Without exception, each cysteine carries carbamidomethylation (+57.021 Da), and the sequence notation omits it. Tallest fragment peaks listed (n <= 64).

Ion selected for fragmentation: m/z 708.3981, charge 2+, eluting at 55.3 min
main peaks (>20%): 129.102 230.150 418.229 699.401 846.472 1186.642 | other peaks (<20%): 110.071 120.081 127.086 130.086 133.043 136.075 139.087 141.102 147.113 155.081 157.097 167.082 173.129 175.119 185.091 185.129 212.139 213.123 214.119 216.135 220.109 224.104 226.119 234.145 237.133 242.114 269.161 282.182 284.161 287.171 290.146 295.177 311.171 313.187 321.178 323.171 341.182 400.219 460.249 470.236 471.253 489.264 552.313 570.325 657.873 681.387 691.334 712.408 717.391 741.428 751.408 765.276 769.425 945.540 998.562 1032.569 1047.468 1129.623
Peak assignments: {"147.113": "y1", "234.145": "y2", "321.178": "y3", "418.229": "y4", "489.264": "y5", "699.401": "y7", "846.472": "y8", "945.540": "y9", "1032.569": "y10", "1129.623": "y11", "1186.642": "y12", "657.873": "y13^2", "230.150": "b2", "287.171": "b3", "471.253": "b5", "570.325": "b6", "717.391": "b7", "998.562": "b10", "129.102": "y1-H2O", "130.086": "y1-NH3", "216.135": "y2-H2O", "400.219": "y4-H2O", "681.387": "y7-H2O", "212.139": "b2-H2O", "213.123": "b2-NH3", "269.161": "b3-H2O", "552.313": "b6-H2O", "127.086": "internal GP-CO", "155.081": "internal GP", "157.097": "internal PS-CO", "167.082": "internal PS-H2O", "185.091": "internal PS", "185.129": "internal LA", "224.104": "internal GPS-H2O", "242.114": "internal GPS", "282.182": "internal PLA", "284.161": "internal PSV", "341.182": "internal GPSV", "120.081": "Imm-F"}
Peptide matches:
#1 TKGPSVFPLAPSSK (confident, 99%)
Formula: C65H106N16O19
Theoretical neutral mass: 1414.7820 Da
Explained intensity: 83%
Bonds covered: 12 of 13
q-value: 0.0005
Stretches of unproven order: P8-L9

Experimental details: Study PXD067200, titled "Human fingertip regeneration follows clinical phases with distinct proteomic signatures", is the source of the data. The sample was obtained from Homo sapiens. Sample details: material: wound fluid; clinical group: fingertip amputation wound; treatment: silicone finger cap. The peptides result from digestion with trypsin. Instrument used: Q Exactive HF.